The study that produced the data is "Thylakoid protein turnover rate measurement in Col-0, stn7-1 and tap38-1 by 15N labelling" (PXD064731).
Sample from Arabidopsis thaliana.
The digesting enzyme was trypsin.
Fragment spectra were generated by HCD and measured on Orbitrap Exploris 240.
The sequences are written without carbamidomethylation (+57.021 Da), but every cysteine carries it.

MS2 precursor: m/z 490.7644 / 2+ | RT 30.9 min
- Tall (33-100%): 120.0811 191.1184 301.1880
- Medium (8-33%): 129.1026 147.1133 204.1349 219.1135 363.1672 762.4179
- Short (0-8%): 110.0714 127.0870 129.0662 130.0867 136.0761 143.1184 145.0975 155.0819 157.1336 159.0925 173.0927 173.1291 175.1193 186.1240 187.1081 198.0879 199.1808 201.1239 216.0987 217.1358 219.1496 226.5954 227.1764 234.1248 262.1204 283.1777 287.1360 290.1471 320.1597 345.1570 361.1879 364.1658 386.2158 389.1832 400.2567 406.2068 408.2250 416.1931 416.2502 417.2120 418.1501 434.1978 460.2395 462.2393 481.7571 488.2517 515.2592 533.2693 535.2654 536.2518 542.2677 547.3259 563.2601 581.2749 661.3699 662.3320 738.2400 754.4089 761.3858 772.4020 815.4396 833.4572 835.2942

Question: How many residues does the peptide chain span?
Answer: Residues: 9.

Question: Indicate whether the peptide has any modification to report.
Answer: No.

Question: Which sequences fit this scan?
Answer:
1) FATNFVPGK (prob. 99%)

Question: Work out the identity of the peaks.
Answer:
  120.0811 imm F
  127.0870 internal PG-CO
  129.1026 y1-H2O
  130.0867 y1-NH3
  145.0975 internal AT-CO
  147.1133 y1
  155.0819 internal PG
  173.0927 internal AT
  186.1240 y2-H2O
  187.1081 y2-NH3
  191.1184 a2
  198.0879 internal TN-H2O
  204.1349 y2
  216.0987 internal TN
  219.1135 b2
  234.1248 internal NF-CO
  262.1204 internal NF
  283.1777 y3-H2O
  287.1360 internal ATN
  301.1880 y3
  320.1597 b3
  345.1570 internal TNF-H2O
  361.1879 internal NFV
  363.1672 internal TNF
  400.2567 y4
  408.2250 y8-H2O²⁺
  416.1931 b4-H2O
  462.2393 internal TNFV
  481.7571 p-H2O²⁺
  547.3259 y5
  563.2601 b5-H2O
  581.2749 b5
  661.3699 y6
  662.3320 b6-H2O
  762.4179 y7
  815.4396 y8-H2O
  833.4572 y8

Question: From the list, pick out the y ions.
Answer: y1, y2, y3, y4, y5, y6, y7 and y8.

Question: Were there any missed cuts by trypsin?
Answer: None present.

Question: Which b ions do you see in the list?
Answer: b2, b3 and b5.

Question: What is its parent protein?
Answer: Chlorophyll a-b binding protein 2, chloroplastic (LHCB1.1, P0CJ48), residues 259 to 267 (other genes whose proteins hold it: 8).